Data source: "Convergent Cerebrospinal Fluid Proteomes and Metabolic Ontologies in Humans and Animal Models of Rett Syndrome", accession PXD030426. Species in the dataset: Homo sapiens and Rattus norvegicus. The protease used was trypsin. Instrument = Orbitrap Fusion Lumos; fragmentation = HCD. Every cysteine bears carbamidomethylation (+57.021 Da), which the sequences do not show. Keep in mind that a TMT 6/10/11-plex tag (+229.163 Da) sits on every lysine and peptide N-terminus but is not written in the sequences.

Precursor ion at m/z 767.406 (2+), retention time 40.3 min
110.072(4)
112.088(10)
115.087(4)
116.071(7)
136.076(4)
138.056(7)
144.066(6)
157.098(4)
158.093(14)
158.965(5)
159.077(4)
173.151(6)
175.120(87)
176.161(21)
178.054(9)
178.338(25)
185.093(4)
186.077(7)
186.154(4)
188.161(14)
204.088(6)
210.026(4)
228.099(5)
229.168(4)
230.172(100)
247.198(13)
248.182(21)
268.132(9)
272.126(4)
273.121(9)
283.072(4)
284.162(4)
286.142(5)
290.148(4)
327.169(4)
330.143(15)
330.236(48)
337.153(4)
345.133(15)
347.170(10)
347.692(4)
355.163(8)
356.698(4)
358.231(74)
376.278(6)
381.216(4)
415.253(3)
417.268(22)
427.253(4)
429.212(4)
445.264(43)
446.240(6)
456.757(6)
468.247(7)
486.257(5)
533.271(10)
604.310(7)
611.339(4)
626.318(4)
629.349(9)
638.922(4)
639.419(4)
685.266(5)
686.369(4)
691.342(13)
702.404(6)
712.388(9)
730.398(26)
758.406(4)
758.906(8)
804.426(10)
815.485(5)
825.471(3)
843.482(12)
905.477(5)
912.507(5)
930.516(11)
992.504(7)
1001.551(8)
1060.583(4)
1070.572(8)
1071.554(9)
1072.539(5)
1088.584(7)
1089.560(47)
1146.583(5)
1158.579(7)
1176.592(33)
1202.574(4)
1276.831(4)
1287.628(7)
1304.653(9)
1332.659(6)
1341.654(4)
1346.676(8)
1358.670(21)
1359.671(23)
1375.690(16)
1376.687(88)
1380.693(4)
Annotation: 175.120 -> y1 +R, 290.148 -> y2 +D, 347.170 -> y3 +G, 446.240 -> y4 +V, 533.271 -> y5 +S, 604.310 -> y6 +A, 691.342 -> y7 +S, 804.426 -> y8 +L, 905.477 -> y9 +T, 992.504 -> y10 +S, 1089.560 -> y11 +P, 1176.592 -> y12 +S, 358.231 -> b1 +Q, 445.264 -> b2 +S, 629.349 -> b4 +PS, 730.398 -> b5 +T, 843.482 -> b6 +L, 930.516 -> b7 +S, 1001.551 -> b8 +A, 1088.584 -> b9 +S, 158.093 -> y1-NH3, 273.121 -> y2-NH3, 330.143 -> y3-NH3, 429.212 -> y4-NH3, 1072.539 -> y11-NH3, 1158.579 -> y12-H2O, 427.253 -> b2-H2O, 611.339 -> b4-H2O, 712.388 -> b5-H2O, 825.471 -> b6-H2O, 912.507 -> b7-H2O, 1070.572 -> b9-H2O, 1071.554 -> b9-NH3, 330.236 -> a1, 417.268 -> a2, 702.404 -> a5, 815.485 -> a6, 1060.583 -> a9, 758.406 -> precursor-H2O(2+), 758.906 -> precursor-NH3(2+), 157.098 -> internal VG, 159.077 -> internal SA, 185.093 -> internal SP, 268.132 -> internal PST-H2O, 272.126 -> internal SPS, 286.142 -> internal PST, 486.257 -> internal PSTLS, 112.088 -> immonium R-NH3, 230.172 -> tag ion
First choice: QSPSTLSASVGDR (0.99)
Mods: only the fixed ones | Chemical formula: C60[13C]4H109N18[15N]O24 | Intensity explained: 62% | Cleavages seen: 12 of 12 | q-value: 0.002 | Order not shown by the fragments: none